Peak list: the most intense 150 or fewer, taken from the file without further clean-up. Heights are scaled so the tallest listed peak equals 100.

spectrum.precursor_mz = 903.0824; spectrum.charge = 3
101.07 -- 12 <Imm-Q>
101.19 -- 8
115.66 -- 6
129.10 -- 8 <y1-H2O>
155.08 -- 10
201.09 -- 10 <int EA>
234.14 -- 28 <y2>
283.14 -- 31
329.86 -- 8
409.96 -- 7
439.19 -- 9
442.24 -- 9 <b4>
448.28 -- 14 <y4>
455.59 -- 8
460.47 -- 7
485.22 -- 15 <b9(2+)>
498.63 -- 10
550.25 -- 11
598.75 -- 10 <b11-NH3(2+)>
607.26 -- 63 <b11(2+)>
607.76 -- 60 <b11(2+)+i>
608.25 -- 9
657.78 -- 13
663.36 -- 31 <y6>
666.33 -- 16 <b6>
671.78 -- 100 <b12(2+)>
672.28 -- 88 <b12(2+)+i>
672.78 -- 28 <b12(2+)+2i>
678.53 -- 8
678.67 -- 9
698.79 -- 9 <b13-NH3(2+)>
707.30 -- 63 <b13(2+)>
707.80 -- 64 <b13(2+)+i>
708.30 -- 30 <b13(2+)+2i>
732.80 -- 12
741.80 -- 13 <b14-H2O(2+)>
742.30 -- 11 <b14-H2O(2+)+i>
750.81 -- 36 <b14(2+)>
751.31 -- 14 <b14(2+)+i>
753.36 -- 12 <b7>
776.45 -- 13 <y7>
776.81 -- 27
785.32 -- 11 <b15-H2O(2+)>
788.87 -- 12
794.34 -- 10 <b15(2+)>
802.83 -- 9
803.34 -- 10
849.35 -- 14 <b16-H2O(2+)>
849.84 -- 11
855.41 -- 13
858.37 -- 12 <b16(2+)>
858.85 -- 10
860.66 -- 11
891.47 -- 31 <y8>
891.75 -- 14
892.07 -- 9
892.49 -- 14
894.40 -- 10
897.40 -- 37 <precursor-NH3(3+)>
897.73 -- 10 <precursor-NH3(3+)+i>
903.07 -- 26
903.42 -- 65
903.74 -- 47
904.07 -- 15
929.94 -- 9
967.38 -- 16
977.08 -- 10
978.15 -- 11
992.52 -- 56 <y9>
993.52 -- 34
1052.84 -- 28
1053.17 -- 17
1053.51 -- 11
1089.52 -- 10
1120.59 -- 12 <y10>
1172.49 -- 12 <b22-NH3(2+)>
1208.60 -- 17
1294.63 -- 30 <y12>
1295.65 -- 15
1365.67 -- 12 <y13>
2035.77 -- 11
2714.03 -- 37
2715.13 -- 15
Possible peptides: {"GLRDSHSSEEDEASSQTDLSQTISK": 0.99}
Formula: C107H175N33O49; Calculated monoisotopic mass: 2706.2216 Da; Protein: Torsin-1A-interacting protein 1 (TOR1AIP1, Q5JTV8); Protein's organism: Homo sapiens; Precursor neutral mass: 2706.225 Da; Stretches of unproven order: G1-D4, S5-H6, S8-E9, E10-D11, S20-Q21, T22-I23, S24-K25

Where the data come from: Sampled organism(s): Homo sapiens. The sample: method: Q Exactive, LC-MS/MS. The proteins had been digested by trypsin. The peptide ions were fragmented by HCD.